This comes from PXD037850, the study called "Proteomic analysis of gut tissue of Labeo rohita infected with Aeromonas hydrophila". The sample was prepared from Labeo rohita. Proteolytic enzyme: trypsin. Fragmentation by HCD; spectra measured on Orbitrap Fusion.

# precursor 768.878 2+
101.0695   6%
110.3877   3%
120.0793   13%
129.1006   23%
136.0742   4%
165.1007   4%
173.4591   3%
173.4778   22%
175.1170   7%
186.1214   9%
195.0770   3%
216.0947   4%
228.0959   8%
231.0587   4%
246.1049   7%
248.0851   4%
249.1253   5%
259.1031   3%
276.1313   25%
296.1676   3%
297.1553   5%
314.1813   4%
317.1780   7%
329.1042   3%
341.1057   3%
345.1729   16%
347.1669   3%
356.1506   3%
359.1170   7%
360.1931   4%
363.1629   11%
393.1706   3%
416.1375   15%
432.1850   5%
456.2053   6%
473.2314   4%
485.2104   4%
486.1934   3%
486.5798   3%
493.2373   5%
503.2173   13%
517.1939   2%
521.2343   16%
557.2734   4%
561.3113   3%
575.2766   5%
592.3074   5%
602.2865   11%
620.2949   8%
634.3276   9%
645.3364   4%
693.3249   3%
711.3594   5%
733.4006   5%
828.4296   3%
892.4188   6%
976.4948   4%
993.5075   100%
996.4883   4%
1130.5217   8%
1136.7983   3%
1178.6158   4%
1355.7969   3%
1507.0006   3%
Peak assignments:
mz,ion
175.1170,y1 +R
634.3276,y5
733.4006,y6 +V
993.5075,y8 +PY
561.3113,y9^2 +K
1178.6158,y10 +G
711.3594,y12^2 +DQ
231.0587,b2 +DD
359.1170,b3 +Q
416.1375,b4 +G
976.4948,y8-NH3
645.3364,y11-NH3^2
341.1057,b3-H2O
314.1813,int QGK
101.0695,immonium Q
136.0742,immonium Y
Leading candidate: DDQGKPYVLSC(cam)VR
How sure: 99%
Modified residues: carbamidomethylation on C11; Protein's organism: Labeo rohita; Precursor neutral mass: 1535.741 Da